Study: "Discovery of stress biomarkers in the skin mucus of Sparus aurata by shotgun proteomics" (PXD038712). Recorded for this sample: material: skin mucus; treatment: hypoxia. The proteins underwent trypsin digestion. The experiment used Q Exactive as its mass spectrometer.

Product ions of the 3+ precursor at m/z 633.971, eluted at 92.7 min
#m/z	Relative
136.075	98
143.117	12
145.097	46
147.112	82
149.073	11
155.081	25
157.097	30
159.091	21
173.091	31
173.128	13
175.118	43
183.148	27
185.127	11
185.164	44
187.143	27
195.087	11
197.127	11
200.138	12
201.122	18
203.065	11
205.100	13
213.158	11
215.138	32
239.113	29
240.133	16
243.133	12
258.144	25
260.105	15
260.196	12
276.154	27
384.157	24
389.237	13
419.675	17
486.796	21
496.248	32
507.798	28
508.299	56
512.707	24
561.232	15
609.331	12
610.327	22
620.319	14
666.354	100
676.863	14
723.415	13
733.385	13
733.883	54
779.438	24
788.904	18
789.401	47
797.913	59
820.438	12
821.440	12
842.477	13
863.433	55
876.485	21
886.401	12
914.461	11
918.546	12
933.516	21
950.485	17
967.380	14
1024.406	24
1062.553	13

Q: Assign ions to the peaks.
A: 175.118 (y1) | 496.248 (y4) | 609.331 (y5) | 666.354 (y6) | 779.438 (y7) | 876.485 (y8) | 933.516 (y9) | 1062.553 (y10) | 239.113 (b2) | 384.157 (b6(2+)) | 419.675 (b7(2+)) | 967.380 (b8) | 1024.406 (b9) | 512.707 (b9(2+)) | 561.232 (b10(2+)) | 240.133 (int. GLS-H2O) | 258.144 (int. GLS)

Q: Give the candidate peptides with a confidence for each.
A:
1. THFDHEAEGPIGLSFSR, confident, 99%

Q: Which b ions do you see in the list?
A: b2, b6, b7, b8, b9 and b10.

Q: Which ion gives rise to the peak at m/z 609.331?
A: Ion: y5. m/z: 609.331. Corresponds to the last 5 residues (LSFSR), charge 1+.

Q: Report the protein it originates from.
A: Tight junction protein 3 (tjp3, A0A671U5G7), residues 798 to 814.

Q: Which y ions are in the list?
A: y1, y4, y5, y6, y7, y8, y9 and y10.